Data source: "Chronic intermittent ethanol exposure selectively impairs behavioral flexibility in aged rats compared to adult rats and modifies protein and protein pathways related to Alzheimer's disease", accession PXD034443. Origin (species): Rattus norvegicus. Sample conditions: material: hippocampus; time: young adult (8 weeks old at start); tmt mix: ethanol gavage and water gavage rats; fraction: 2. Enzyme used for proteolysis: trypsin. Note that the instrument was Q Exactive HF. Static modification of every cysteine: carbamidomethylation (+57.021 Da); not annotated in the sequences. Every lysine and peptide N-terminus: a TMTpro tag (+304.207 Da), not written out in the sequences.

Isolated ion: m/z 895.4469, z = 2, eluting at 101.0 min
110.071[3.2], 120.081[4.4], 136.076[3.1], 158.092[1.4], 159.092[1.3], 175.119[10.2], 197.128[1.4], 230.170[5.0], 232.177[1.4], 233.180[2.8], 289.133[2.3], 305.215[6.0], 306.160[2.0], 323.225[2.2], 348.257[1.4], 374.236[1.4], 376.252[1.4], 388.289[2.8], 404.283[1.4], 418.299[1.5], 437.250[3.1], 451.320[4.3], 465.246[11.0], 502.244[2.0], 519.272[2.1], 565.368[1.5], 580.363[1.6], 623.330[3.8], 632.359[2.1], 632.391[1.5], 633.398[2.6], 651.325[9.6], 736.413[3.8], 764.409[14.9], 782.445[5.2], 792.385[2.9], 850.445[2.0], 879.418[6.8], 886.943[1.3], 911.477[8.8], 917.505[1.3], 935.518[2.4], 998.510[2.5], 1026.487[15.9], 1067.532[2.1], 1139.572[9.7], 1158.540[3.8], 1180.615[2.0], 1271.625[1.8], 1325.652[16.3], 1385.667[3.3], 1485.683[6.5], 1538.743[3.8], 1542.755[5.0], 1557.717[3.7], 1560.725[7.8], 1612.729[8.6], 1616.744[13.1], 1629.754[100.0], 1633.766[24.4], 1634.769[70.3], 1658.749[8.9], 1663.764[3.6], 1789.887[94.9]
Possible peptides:
#1 CWIFSCLNVMR | 99%
Modified residues: only the fixed ones | Theoretical neutral mass: 1788.8798 Da | Precursor mass error: -0.3 ppm | Intensity explained: 44% | Bond coverage: 10 of 10 | Taxon: Rattus norvegicus | Observed mass: 1788.879 Da | Residues whose order the peaks leave open: none
Peak identities: 175.12 [y1] | 306.16 [y2] | 519.27 [y4] | 632.36 [y5] | 792.39 [y6] | 879.42 [y7] | 1026.49 [y8] | 1139.57 [y9] | 1325.65 [y10] | 465.25 [b1] | 651.33 [b2] | 764.41 [b3] | 911.48 [b4] | 998.51 [b5] | 1158.54 [b6] | 1271.63 [b7] | 1385.67 [b8] | 158.09 [y1-NH3] | 289.13 [y2-NH3] | 502.24 [y4-NH3] | 437.25 [a1] | 623.33 [a2] | 736.41 [a3] | 1789.89 [precursor] | 120.08 [F immonium] | 159.09 [W immonium] | 305.22 [intact tag]